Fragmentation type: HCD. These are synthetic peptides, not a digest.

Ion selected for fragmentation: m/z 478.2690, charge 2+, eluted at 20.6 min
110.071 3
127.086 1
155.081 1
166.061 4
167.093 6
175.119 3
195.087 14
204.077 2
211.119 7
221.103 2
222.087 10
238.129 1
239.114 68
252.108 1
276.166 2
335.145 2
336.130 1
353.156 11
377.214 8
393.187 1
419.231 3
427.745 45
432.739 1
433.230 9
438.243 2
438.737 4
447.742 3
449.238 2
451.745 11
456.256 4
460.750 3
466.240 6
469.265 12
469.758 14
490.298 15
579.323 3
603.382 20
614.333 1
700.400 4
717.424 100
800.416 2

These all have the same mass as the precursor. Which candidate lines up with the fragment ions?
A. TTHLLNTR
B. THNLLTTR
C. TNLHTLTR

Candidate B, THNLLTTR. Number of matched b and y ions: 3 for A, 11 for B and 5 for C.

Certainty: very strong
Fragment matches: 110.071 = imm(H) | 175.119 = y1 | 211.119 = a2 | 221.103 = b2-H2O | 239.114 = b2 | 252.108 = int HN | 276.166 = y2 | 335.145 = b3-H2O | 336.130 = b3-NH3 | 353.156 = b3 | 377.214 = y3 | 419.231 = y7-NH3^2 | 427.745 = y7^2 | 438.243 = a4 | 466.240 = b4 | 469.265 = prec-H2O^2 | 469.758 = prec-NH3^2 | 490.298 = y4 | 579.323 = b5 | 603.382 = y5 | 700.400 = y6-NH3 | 717.424 = y6